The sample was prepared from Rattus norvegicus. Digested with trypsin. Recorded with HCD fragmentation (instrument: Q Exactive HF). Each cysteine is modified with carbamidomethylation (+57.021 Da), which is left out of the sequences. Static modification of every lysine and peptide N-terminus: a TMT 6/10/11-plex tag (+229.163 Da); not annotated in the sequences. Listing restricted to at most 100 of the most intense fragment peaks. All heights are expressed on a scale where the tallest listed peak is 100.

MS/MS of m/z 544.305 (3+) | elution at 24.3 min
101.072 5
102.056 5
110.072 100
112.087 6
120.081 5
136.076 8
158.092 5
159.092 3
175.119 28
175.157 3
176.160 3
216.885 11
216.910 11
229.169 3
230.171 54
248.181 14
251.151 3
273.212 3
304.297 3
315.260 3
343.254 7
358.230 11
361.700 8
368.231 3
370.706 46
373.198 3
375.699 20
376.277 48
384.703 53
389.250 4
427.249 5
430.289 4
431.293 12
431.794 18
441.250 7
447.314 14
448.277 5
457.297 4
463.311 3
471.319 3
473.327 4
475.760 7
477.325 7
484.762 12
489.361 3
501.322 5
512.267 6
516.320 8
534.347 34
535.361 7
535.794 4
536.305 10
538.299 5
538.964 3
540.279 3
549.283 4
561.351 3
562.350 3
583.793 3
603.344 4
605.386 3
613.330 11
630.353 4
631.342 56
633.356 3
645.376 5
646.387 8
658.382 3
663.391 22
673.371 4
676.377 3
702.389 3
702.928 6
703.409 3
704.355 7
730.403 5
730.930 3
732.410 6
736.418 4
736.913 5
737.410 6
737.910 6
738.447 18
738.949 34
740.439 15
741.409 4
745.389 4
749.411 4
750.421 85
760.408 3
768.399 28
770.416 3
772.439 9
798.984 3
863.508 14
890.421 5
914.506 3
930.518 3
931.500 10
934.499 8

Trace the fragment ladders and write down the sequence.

Neutral precursor mass: 1629.893 Da, from m/z 544.305 at charge 3+.

Reading the y ions from the C-terminus, with water plus a proton (19.018) as the start:
y1 376.277: +357.259 = K(+229.16)
y2 447.314: +71.037 = A
y3 534.347: +87.033 = S
y4 663.391: +129.044 = E
y5 750.421: +87.030 = S
y6 863.508: +113.087 = L/I
Delta (MH+ - last y): 767.39 = an open gap

b-ion series, N-terminus onward, starting at 1.007 (a proton):
b1 358.230: +357.223 = Q with the terminal +229.16
b3 631.342: +273.112 = perhaps C(+57.02) + L/I, or S + W (order unknown)
b4 768.399: +137.057 = H

So far the sequence reads Q{273.112}HLSESAK, with masses in place of the unread parts. I and L are not distinguished.

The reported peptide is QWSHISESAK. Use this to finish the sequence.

The gap of 273.112 is WS, calculated 273.111.
Total: 1629.888 Da calculated, 1629.893 Da from the precursor.

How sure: confident, 99%
Explained peaks:
110.072,imm(H)
750.421,y5
631.342,b3
230.171,cleaved tag
384.703,b4(2+)
376.277,y1
534.347,y3
768.399,b4
663.391,y4
375.699,b4-18(2+)
447.314,y2
863.508,y6
484.762,b6(2+)
613.330,b3-18
358.230,b1
475.760,b6-18(2+)
441.250,b5(2+)
732.410,y5-18
538.299,parent-18(3+)
645.376,y4-18
102.056,imm(E)
101.072,imm(Q)
535.794,y8-17(2+)
430.289,y2-17
603.344,a3
549.283,b7(2+)
540.279,b7-18(2+)
583.793,b8-18(2+)
251.151,HI internal
159.092,imm(W)